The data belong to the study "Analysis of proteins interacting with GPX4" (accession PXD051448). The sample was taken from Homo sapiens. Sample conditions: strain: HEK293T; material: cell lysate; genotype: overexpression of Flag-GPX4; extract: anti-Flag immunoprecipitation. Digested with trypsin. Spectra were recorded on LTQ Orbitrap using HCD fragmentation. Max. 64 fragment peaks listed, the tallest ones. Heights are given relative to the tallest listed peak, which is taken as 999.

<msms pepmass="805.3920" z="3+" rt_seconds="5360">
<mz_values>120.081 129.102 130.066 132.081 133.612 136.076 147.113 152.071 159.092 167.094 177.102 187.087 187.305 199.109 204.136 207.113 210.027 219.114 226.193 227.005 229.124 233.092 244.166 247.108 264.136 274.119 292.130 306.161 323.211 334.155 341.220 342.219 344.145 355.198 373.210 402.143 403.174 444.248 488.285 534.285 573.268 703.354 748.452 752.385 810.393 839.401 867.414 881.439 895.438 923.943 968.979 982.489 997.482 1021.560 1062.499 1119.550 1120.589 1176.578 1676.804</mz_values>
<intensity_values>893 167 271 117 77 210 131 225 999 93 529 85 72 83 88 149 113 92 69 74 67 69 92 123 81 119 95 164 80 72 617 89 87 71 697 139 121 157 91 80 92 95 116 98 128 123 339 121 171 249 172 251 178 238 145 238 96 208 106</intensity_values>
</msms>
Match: FSWFIDDVEVH(+57.02)TAQTHAPEK (prob. 0.50); else FSWFIDDVE(+57.02)VHTAQTHAPEK (prob. 0.10); else (+57.02)-FSWFIDDVEVHTAQTHAPEK (prob. 0.10)
The doubt is over which residue is modified.
Precursor neutral mass: 2413.154 Da
Fragment annotation under the best match:
mz,ion
147.113,y1
373.210,y3
444.248,y4
881.439,y8
982.489,y9
1176.578,y10
752.385,y13²⁺
867.414,y15²⁺
923.943,y16²⁺
997.482,y17²⁺
129.102,y1-H2O
130.066,y2-NH3²⁺
355.198,y3-H2O
403.174,b3-H2O
207.113,a2
274.119,internal-SW
306.161,internal-WF-CO
334.155,internal-WF
344.145,internal-IDD
120.081,immonium F
159.092,immonium W